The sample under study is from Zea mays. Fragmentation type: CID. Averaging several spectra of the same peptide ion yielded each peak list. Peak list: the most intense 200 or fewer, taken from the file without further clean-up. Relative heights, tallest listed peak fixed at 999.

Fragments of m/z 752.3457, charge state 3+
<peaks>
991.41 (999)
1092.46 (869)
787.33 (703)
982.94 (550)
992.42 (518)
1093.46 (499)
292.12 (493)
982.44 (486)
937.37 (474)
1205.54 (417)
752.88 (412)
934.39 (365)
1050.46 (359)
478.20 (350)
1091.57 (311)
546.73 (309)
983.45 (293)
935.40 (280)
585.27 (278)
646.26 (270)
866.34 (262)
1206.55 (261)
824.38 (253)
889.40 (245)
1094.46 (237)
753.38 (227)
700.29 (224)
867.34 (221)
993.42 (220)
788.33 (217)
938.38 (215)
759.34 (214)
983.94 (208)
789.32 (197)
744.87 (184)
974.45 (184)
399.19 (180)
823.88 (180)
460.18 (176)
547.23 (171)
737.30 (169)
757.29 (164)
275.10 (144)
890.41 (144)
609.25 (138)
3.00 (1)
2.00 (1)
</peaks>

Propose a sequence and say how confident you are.
YQWMQEALLTGFSDWHDK (confidence 0.99)

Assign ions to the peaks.
991.41: y8
1092.46: y9
787.33: y6
982.94: y16^2+ isotope
992.42: y8 isotope
1093.46: y9 isotope
292.12: b2
982.44: y16^2+
937.37: b7
1205.54: y10
934.39: y7
1050.46: b8
478.20: b3
546.73: y9^2+
983.45: y16^2+ 2nd isotope
935.40: y7 isotope
585.27: y4
866.34: b6
1206.55: y10 isotope
824.38: y14^2+ isotope
889.40: y15^2+
1094.46: y9 2nd isotope
700.29: y5
867.34: b6 isotope
993.42: y8 2nd isotope
788.33: y6 isotope
938.38: b7 isotope
983.94: y16^2+ 3rd isotope
789.32: y6 2nd isotope
399.19: y3
823.88: y14^2+
460.18: MQEA internal
547.23: y9^2+ isotope
737.30: b5
275.10: b2-NH3
609.25: b4

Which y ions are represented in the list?
y3, y4, y5, y6, y7, y8, y9, y10, y14, y15 and y16.